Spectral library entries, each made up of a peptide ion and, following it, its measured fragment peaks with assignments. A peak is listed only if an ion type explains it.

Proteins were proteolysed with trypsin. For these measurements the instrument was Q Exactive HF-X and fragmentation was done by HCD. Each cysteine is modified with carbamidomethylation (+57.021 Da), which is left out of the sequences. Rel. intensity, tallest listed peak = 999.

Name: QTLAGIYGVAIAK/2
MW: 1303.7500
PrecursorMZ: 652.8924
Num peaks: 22
129.104 579 y1-H2O+
136.078 294 imm. Y
147.115 463 y1+
187.147 289 int(TL-CO)
202.121 252 a2+
212.106 539 b2-H2O+
215.142 590 int(TL)
218.153 481 y2+
230.117 579 b2+
242.154 252 int(LAG)
325.192 456 b3-H2O+
326.174 417 b3-NH3+
396.230 228 b4-H2O+
397.213 413 b4-NH3+
402.277 384 y4+
454.236 495 b5-NH3+
558.369 428 y6+
643.886 880 parent-H2O++
721.434 967 y7+
891.542 999 y9+
962.580 659 y10+
1075.664 427 y11+
Match probability: 99%

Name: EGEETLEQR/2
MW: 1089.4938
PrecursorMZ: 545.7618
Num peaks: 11
102.057 504 a1+
169.063 400 b2-H2O+
175.121 459 y1+
187.073 194 b2+
298.107 435 b3-H2O+
303.182 671 y2+
316.118 146 b3+
432.226 904 y3+
646.360 999 y5+
757.392 174 y6-H2O+
775.405 523 y6+
Match probability: 99%